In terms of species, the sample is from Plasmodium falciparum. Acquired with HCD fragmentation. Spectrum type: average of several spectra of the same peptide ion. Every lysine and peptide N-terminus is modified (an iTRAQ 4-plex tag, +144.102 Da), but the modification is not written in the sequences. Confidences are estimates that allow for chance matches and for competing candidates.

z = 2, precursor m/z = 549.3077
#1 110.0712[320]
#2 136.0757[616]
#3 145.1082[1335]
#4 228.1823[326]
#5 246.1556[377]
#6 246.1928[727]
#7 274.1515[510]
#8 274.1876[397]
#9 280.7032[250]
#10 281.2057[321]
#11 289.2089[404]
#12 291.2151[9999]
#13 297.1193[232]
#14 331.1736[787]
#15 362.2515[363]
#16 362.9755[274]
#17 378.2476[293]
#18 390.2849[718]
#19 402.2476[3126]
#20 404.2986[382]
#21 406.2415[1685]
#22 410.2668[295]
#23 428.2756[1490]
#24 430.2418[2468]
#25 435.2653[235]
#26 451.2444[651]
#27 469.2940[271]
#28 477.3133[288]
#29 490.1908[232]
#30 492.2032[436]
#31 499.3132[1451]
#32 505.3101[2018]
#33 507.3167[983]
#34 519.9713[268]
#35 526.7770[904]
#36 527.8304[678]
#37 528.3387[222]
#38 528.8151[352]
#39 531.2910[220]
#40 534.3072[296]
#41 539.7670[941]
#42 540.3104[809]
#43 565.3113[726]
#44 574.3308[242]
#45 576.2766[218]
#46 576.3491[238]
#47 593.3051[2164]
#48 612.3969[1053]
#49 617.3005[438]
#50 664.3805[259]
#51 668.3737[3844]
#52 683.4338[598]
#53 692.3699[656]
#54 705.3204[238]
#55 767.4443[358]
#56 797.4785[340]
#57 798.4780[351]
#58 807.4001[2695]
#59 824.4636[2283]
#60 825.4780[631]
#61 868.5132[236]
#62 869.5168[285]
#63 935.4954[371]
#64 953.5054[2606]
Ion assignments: 291.2151 = y1 | 406.2415 = y2 | 505.3101 = y3 | 668.3737 = y4 | 767.4443 = y5 | 824.4636 = y6 | 274.1515 = b1 | 331.1736 = b2 | 430.2418 = b3 | 593.3051 = b4 | 692.3699 = b5 | 807.4001 = b6 | 274.1876 = y1-NH3 | 246.1556 = a1 | 402.2476 = a3 | 565.3113 = a4 | 664.3805 = a5 | 136.0757 = imm Y | 145.1082 = tag ion | 825.4780 = y6 13C
Top hit: EGVYVDK [0.99]
Matched intensity: 62%